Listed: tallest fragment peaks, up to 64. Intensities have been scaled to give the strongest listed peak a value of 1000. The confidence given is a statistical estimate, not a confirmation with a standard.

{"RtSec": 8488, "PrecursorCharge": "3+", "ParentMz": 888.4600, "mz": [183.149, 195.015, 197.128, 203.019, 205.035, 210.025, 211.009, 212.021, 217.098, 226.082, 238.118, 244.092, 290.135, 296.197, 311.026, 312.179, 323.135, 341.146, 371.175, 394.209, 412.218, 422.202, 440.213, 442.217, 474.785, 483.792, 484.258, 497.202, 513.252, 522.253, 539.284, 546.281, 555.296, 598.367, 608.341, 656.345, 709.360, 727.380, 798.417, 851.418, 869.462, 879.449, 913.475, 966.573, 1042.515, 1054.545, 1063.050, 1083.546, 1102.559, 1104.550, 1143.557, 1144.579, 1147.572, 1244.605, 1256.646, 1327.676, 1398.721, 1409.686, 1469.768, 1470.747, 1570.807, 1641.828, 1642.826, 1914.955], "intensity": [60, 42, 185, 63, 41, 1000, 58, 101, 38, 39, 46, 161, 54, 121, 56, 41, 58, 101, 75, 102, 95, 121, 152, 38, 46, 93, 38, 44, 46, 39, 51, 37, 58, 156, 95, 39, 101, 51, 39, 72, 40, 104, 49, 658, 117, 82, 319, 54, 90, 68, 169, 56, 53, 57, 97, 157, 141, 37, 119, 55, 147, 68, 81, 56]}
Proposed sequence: ENPVVPIGCLATAAALTYGLYSFHR (99%)
Mass error: +0.2 ppm
Matched intensity: 44%
Bonds covered: 16 of 24
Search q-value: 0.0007
Protein: HIG1 domain family member 2A, mitochondrial (HIGD2A, Q9BW72)
Protein's organism: Homo sapiens
Order not shown by the fragments: E1-N2, P6-I7, G8-L10, G19-Y21, S22-F23, H24-R25
Fragment annotation:
b(2)-H2O: 226.082
b(2): 244.092
internal PVV: 296.197
y(2): 312.179
b(3)-H2O: 323.135
b(3): 341.146
internal PIGC: 371.175
a(4): 412.218
b(4)-H2O: 422.202
b(4): 440.213
y(3)-NH3: 442.217
internal PIGCL: 484.258
y(8)-NH3++: 513.252
b(5)-NH3: 522.253
b(5): 539.284
y(4): 546.281
internal PIGCLA: 555.296
y(16)-NH3++: 869.462
y(7): 879.449
y(8): 1042.515
y(20)-NH3++: 1054.545
y(20)++: 1063.050
y(9): 1143.557
y(10): 1256.646
y(11): 1327.676
y(12): 1398.721
y(13): 1469.768
y(14): 1570.807
y(15): 1641.828
y(15) iso1: 1642.826
y(18): 1914.955

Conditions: Species listed for the study: Homo sapiens and Mus musculus. Digested with trypsin. Acquisition was done on Q Exactive.